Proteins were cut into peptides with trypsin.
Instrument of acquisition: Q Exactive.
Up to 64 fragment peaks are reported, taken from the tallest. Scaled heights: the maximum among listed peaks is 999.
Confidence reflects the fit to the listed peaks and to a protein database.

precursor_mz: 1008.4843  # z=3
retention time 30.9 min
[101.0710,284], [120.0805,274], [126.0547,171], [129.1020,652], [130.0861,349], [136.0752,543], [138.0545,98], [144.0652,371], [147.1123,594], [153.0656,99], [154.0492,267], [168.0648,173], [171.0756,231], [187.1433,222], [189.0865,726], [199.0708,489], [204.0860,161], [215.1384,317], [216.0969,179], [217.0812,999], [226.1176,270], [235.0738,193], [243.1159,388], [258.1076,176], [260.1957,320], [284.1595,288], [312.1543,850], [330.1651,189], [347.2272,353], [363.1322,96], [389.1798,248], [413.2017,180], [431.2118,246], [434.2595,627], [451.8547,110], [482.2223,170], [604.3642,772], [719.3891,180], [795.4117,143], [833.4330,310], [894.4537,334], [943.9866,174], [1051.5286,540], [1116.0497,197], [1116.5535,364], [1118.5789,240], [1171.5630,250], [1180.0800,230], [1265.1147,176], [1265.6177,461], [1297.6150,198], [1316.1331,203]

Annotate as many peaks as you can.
[(147.1123, "y(1)+"), (260.1957, "y(2)+"), (347.2272, "y(3)+"), (434.2595, "y(4)+"), (604.3642, "y(6)+"), (719.3891, "y(7)+"), (833.4330, "y(8)+"), (1118.5789, "y(10)+"), (894.4537, "y(16)++"), (943.9866, "y(17)++"), (1051.5286, "y(19)++"), (1116.0497, "y(20)++"), (1180.0800, "y(21)++"), (217.0812, "b(2)+"), (330.1651, "b(3)+"), (431.2118, "b(4)+"), (129.1020, "y(1)-H2O+"), (130.0861, "y(1)-NH3+"), (1171.5630, "y(21)-NH3++"), (199.0708, "b(2)-H2O+"), (312.1543, "b(3)-H2O+"), (413.2017, "b(4)-H2O+"), (189.0865, "a(2)+"), (187.1433, "int. TL-CO"), (215.1384, "int. TL"), (216.0969, "int. SQ"), (235.0738, "int. SM(+15.99)"), (258.1076, "int. QE"), (363.1322, "int. SM(+15.99)Q"), (101.0710, "imm Q"), (1116.5535, "y(20)++ isotope")]

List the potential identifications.
* DTLTSM(+15.99)QESQVAQQARDWVNDGLSSLK	99%

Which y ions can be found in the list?
y1, y2, y3, y4, y6, y7, y8, y10, y16, y17, y19, y20 and y21.

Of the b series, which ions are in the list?
b2, b3 and b4.

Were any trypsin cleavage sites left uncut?
Cleavage was missed after R16, for a total of 1.

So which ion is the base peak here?
The annotation at m/z 217.0812 is b(2)+, which stands for the first 2 residues (DT), charge 1+.